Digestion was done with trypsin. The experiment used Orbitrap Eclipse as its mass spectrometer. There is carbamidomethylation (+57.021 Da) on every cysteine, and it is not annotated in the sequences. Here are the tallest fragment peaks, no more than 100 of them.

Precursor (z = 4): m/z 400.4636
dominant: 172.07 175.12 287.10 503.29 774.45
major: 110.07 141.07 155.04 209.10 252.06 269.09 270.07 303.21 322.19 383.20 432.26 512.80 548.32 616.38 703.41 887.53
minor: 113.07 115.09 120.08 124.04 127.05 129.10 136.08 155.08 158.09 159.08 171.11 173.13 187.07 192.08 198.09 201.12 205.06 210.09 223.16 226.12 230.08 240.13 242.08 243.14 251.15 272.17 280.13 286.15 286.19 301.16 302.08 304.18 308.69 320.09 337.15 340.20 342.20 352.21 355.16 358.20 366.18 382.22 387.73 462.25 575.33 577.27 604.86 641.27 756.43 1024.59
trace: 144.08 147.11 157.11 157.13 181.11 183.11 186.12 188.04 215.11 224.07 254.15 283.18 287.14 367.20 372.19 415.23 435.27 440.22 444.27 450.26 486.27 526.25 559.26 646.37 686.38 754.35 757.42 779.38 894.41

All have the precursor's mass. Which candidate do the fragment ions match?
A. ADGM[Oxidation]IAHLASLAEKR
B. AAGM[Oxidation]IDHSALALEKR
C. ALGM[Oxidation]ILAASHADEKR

Option A.

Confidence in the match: high
Annotated peaks:
mz,ion
774.45,y7
503.29,y4
175.12,y1
703.41,y6
887.53,y8
303.21,y2
322.19,internal IAH
512.80,y9(2+)
432.26,y3
110.07,imm H
548.32,y10(2+)
616.38,y5
604.86,y11(2+)
320.09,internal DGM[Oxidation]
159.08,a2
243.14,y4-H2O(2+)
187.07,b2
158.09,y1-NH3
1024.59,y9
308.69,y5(2+)
352.21,y6(2+)
342.20,y9(3+)
286.19,y2-NH3
387.73,y7(2+)
756.43,y7-H2O
444.27,y8(2+)
435.27,internal IAHL
415.23,y3-NH3
440.22,b5-CH4SO
757.42,y7-NH3
686.38,y6-NH3
486.27,y4-NH3
157.11,y1-H2O